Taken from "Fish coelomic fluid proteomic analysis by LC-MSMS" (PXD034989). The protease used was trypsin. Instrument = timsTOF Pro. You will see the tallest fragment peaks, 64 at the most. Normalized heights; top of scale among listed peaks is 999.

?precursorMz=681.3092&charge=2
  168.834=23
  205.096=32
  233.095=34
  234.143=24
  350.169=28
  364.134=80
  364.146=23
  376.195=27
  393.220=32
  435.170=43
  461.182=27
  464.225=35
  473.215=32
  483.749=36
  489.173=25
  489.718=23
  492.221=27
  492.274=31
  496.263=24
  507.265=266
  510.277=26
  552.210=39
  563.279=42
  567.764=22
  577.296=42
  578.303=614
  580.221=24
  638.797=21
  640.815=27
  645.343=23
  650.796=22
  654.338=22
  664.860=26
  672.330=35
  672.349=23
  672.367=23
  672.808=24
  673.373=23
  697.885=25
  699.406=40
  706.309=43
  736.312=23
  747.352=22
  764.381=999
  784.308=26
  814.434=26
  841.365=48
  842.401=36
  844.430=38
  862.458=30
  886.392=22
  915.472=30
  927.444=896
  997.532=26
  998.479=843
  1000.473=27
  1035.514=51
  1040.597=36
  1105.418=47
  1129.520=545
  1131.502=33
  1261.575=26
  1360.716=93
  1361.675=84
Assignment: TMMAYWANFAR, 99%
Formula: C62H88N16O15S2 | Calculated mass: 1360.6056 Da | Intensity explained: 74% | Stretches of unproven order: T1-M2, F9-R11
Ions assigned: 393.220 y3; 507.265 y4; 578.303 y5; 764.381 y6; 927.444 y7; 464.225 y7(2+); 998.479 y8; 1129.520 y9; 233.095 b2; 364.134 b3; 435.170 b4; 784.308 b6; 376.195 y3-17; 747.352 y6-17; 580.221 b5-18; 492.221 int. AYWA